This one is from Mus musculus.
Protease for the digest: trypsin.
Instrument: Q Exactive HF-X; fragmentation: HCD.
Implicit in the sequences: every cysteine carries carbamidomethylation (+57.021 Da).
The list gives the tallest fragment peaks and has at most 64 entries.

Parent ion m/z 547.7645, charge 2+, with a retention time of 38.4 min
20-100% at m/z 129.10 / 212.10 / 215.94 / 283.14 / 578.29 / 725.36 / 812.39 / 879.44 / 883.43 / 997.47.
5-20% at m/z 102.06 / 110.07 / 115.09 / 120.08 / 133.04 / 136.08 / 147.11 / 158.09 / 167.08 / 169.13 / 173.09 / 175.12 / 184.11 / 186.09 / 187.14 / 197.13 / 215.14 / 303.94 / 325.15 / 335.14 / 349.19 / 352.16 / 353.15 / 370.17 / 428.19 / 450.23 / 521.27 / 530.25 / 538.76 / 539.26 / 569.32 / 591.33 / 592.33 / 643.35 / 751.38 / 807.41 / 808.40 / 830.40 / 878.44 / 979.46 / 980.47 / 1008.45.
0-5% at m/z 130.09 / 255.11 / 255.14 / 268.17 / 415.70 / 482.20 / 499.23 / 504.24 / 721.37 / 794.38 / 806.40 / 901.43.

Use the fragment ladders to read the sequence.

Neutral mass 1093.514 Da (precursor m/z 547.7645, 2+).

The y series goes from the C-terminus, and its starting value is water plus a proton (19.018):
y1 175.12: +156.10 = R
y3 349.19: +174.07 = a gap consistent with S + S
y4 450.23: +101.04 = T
y5 521.27: +71.04 = A
y6 578.29: +57.02 = G
y7 725.36: +147.07 = F
y8 812.39: +87.03 = S
y9 883.43: +71.04 = A
y10 997.47: +114.04 = N
From: last y ion; to: whole peptide (MH+); difference: 97.05 = P

b series, N-terminal end first, starting from the mass of a proton (1.007):
b2 212.10: +211.09 = possibly N + P
b3 283.14: +71.04 = A
b4 370.17: +87.03 = S

That gives PNASFGAT[174.07]R; these steps do not settle the rest.

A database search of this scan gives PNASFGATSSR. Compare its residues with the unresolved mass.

- SS: calculated 174.064, observed 174.07
Peptide mass: 1093.515 Da (calculated).

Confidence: very strong, 99%
Matched peaks:
120.08 → imm. F
158.09 → y1-NH3
173.09 → int AT
175.12 → y1
184.11 → a2
186.09 → int NA
212.10 → b2
255.14 → a3
283.14 → b3
349.19 → y3
352.16 → b4-H2O
353.15 → b4-NH3
370.17 → b4
450.23 → y4
499.23 → b5-H2O
504.24 → y5-NH3
521.27 → y5
538.76 → prec-H2O++
539.26 → prec-NH3++
578.29 → y6
725.36 → y7
794.38 → y8-H2O
812.39 → y8
883.43 → y9
979.46 → y10-H2O
997.47 → y10